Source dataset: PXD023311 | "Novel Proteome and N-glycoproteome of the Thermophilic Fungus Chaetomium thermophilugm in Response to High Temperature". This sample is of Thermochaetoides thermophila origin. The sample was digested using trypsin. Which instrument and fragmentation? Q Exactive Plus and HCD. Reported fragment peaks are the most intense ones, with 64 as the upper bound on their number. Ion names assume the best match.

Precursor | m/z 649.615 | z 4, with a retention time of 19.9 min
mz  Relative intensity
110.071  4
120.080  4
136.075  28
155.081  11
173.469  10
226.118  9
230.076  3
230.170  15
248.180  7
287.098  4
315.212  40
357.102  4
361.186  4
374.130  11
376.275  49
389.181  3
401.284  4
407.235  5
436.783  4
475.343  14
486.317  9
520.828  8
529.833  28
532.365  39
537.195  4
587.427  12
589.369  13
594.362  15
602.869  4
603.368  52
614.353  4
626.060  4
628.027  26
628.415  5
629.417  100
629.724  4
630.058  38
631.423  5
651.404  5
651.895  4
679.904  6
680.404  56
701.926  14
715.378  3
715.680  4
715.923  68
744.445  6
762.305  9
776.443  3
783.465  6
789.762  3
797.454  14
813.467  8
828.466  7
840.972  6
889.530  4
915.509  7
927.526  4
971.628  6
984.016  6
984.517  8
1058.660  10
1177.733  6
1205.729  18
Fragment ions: F immonium at 120.08; Y immonium at 136.08; PG internal at 155.08; PGA internal at 226.12; ND internal at 230.08; tag ion at 230.17; GND internal at 287.10; y4++ at 315.21; SGND internal at 374.13; y1 at 376.28; SFPG internal at 389.18; b4++ at 436.78; y2 at 475.34; b5++ at 486.32; b6-H2O++ at 520.83; b6++ at 529.83; y3 at 532.37; b1 at 587.43; b7-H2O++ at 594.36; b7++ at 603.37; y4 at 629.42; b8++ at 651.90; b9++ at 680.40; b10++ at 715.92; y5 at 744.45; b11++ at 797.45; b12++ at 840.97; y7 at 915.51; b5 at 971.63; b15++ at 984.02; b15++ M+1 at 984.52; b6 at 1058.66; a7 at 1177.73; b7 at 1205.73
First choice: (+229.16)-K(+229.16)PSTVSFPGAYSGNDPGVK(+229.16) (99%)
Formula: C109[13C]12H190N25[15N]3O34
Intensity explained: 75%
Bond coverage: 15 of 18
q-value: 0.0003
Protein match: lytic cellulose monooxygenase (C4-dehydrogenating) (CTHT_0068920, G0SH69)
Protein positions: 198-216
Protein's organism: Chaetomium thermophilum
Measured neutral mass: 2594.431 Da
Residues the ladder does not order: P2-T4, G13-N14